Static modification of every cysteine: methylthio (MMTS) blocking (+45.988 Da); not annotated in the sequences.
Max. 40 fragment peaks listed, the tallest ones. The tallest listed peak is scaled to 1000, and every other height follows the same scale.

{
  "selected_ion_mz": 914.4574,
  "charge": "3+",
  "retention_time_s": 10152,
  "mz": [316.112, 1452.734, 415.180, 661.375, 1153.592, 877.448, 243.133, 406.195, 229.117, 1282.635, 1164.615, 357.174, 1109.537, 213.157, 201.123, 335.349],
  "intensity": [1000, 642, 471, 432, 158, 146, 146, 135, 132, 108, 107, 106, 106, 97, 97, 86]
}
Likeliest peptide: DAEVLEYLQDIGLEYLTDGRPGFK (highly likely, 90%)
Modifications: none | Formula: C124H189N29O41 | Mass error: -3.4 ppm | Intensity explained: 92% | Protein: Nucleosome assembly protein (NAP1, P25293) | Residues: 207-230 | Protein's organism: Saccharomyces cerevisiae
Peak annotations: {"int EV-CO": 201.123, "int VL": 213.157, "int EV": 229.117, "int LE": 243.133, "b3": 316.112, "int LQD": 357.174, "int LEY": 406.195, "b4": 415.180, "y6": 661.375, "y8": 877.448, "y10": 1153.592, "y11": 1282.635, "y13": 1452.734}

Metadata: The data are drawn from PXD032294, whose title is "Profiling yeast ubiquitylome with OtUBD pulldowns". The material is from Saccharomyces cerevisiae. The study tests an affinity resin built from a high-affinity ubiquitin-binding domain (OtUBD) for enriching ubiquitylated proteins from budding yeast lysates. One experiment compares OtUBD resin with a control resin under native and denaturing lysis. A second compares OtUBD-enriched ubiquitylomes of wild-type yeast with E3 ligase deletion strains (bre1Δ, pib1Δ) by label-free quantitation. Recorded for this sample: material: whole cell lysate, affinity pulldown eluate; medium: YPD; time: mid-exponential phase. Protease for the digest: trypsin. Tandem mass spectra were obtained on Q Exactive.